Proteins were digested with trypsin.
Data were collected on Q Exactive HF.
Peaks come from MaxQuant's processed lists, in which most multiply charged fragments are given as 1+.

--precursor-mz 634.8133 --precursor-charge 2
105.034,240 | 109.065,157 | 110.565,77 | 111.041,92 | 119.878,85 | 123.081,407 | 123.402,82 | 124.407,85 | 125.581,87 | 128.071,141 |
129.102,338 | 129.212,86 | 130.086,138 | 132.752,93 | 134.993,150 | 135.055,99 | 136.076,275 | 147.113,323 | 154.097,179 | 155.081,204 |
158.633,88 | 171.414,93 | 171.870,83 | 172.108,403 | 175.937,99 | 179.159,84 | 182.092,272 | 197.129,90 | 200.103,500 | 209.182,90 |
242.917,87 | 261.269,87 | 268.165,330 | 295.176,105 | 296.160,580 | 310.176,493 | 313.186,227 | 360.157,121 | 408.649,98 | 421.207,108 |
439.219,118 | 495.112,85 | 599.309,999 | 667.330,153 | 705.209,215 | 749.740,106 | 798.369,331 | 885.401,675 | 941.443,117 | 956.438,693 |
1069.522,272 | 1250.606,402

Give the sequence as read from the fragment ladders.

With a charge of 2+, the precursor at m/z 634.8133 amounts to 1267.612 Da as a neutral molecule.

y ions in order from the C-terminus, measured from water plus a proton (19.018):
y1 147.113: +128.095 = K
y2 310.176: +163.063 = Y
y3 439.219: +129.043 = E
y5 667.330: +228.111 = a gap (could be D + L/I, or E + V, or M + P, in either order)
y6 798.369: +131.039 = M
y7 885.401: +87.032 = S
y8 956.438: +71.037 = A
y9 1069.522: +113.084 = L/I
From the final y ion to the full peptide (MH+): 199.10 = a gap (could be A + Q, in either order)

b series from the N-terminal end, starting value H+ (1.007):
b2 200.103: +199.096 = a gap (could be A + Q, in either order)
b3 313.186: +113.083 = L/I

Putting the steps together: <199.096>LASM<228.111>EYK. This is not a full sequence. L is written for L/I.

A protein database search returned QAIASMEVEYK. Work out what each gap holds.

QA accounts for the 199.096 gap (calc. 199.096).
EV accounts for the 228.111 gap (calc. 228.111).
Whole peptide: calculated 1267.612 Da, measured 1267.612.

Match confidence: 99%
Labelled peaks:
mz,ion
129.102,y1-H2O
130.086,y1-NH3
136.076,immonium Y
147.113,y1
172.108,a2
182.092,b2-H2O
200.103,b2
295.176,b3-H2O
296.160,b3-NH3
310.176,y2
313.186,b3
360.157,int. MEV
421.207,y3-H2O
439.219,y3
667.330,y5
798.369,y6
885.401,y7
941.443,b9-H2O
956.438,y8
1069.522,y9